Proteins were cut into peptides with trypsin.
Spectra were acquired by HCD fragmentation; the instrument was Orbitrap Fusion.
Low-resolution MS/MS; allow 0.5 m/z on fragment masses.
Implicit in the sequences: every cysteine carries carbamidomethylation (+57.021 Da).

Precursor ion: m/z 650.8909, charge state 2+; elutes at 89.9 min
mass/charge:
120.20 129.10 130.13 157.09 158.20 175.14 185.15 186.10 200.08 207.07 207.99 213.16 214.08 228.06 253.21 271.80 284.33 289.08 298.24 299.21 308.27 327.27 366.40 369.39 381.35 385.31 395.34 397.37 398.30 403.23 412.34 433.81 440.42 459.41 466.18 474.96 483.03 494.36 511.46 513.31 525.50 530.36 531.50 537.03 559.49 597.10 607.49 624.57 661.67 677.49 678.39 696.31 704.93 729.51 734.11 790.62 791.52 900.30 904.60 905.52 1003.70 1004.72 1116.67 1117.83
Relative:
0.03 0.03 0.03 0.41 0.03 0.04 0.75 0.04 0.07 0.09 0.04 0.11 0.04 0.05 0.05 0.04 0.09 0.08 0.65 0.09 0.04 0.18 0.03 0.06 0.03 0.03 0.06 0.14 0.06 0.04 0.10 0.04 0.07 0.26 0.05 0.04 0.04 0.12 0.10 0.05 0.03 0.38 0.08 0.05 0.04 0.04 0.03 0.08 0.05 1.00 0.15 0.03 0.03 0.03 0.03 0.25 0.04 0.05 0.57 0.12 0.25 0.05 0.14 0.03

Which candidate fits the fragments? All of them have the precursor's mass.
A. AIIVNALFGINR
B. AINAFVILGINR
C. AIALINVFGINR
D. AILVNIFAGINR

Choose D, AILVNIFAGINR. In terms of matched b and y ions, the counts are 12 for A, 8 for B, 7 for C and 15 for D.

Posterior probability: 99%
Fragment matches: y(1) = 175.14 | y(4) = 459.41 | y(5) = 530.36 | y(6) = 677.49 | y(7) = 790.62 | y(8) = 904.60 | y(9) = 1003.70 | y(10) = 1116.67 | b(2) = 185.15 | b(3) = 298.24 | b(4) = 397.37 | b(5) = 511.46 | b(6) = 624.57 | y(3)-NH3 = 385.31 | y(5)-NH3 = 513.31 | b(5)-NH3 = 494.36 | b(6)-NH3 = 607.49 | a(4) = 369.39 | a(2) or y(1)-H2O = 157.09 | imm. F = 120.20 | y(5)+i = 531.50 | y(6)+i = 678.39 | y(7)+i = 791.52 | y(8)+i = 905.52 | y(9)+i = 1004.72 | y(10)+i = 1117.83